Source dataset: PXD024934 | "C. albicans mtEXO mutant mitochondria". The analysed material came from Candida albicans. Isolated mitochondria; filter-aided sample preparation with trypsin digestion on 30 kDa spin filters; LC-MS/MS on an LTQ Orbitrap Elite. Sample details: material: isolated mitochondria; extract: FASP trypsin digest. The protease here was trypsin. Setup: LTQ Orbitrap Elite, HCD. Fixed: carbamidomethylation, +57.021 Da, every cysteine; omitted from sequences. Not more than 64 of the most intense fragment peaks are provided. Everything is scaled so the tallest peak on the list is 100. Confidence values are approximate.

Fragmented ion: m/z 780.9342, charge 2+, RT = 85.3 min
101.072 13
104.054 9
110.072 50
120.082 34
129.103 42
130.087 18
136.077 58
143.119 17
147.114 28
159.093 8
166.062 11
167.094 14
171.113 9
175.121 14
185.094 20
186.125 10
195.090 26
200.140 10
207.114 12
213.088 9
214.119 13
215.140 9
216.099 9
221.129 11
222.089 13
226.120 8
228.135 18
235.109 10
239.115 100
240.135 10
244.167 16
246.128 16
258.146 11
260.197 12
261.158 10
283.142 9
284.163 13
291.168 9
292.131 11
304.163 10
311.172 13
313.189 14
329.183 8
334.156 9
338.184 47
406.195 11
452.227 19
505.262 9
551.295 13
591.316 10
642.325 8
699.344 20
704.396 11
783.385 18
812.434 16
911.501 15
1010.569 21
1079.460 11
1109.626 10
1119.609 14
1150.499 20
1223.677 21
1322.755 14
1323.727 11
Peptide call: THVNVVVIGHVDSGK
Reliability: 99%
Mods: none
Theoretical neutral mass: 1559.8420 Da
Share of listed intensity explained: 45%
Bond coverage: 12 of 14
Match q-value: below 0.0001
Protein match: Elongation factor 1-alpha 1 (TEF1, P0CY35)
Protein positions: 6-20
Measured neutral mass: 1559.854 Da
Stretches of unproven order: T1-H2, S13-G14
Identified fragments:
110.072 → Imm-H
129.103 → y1-H2O+
130.087 → y1-NH3+
147.114 → y1+
186.125 → y2-H2O+
239.115 → b2+
291.168 → y3+
313.189 → internal-VNV
338.184 → b3+
406.195 → y4+
452.227 → b4+
505.262 → y5+
551.295 → b5+
642.325 → y6+
699.344 → y7+
812.434 → y8+
911.501 → y9+
1010.569 → y10+
1109.626 → y11+
1223.677 → y12+
1322.755 → y13+